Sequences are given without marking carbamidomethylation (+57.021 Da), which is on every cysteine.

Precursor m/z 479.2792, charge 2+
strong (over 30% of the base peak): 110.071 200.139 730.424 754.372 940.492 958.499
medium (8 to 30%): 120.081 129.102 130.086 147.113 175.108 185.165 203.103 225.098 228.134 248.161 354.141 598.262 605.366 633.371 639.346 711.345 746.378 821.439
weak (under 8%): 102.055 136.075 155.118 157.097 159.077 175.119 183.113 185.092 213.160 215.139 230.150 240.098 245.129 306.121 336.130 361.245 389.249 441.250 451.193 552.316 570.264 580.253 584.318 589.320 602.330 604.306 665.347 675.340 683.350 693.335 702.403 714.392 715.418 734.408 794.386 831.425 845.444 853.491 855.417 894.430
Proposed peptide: NLPPNFKK, highly likely
PTMs: none; Molecular formula: C45H72N12O11; Error: -0.5 ppm; Share of listed intensity explained: 33%; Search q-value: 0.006; Neutral mass: 956.544 Da; Order not fixed by the main ion series: N1-L2, P4-F6
Labelled peaks: 120.08 -> F immonium | 129.10 -> y1-H2O | 130.09 -> y1-NH3 | 147.11 -> y1 | 200.14 -> a2 | 228.13 -> b2 | 584.32 -> int PPNFK | 633.37 -> y5 | 665.35 -> b6-H2O | 683.35 -> b6 | 730.42 -> y6

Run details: This sample is of Nicotiana benthamiana origin. Sample details: material: leaf nuclear fractions and isolated Cajal bodies; extract: fluorescence-activated sorted nuclei and particles, crosslink reversed; method: label-free, Orbitrap Exploris 480, top20 HCD; pooled peak list. The peptides result from digestion with trypsin. Multiply charged fragments may be listed at their singly charged m/z, since the data were charge-deconvoluted.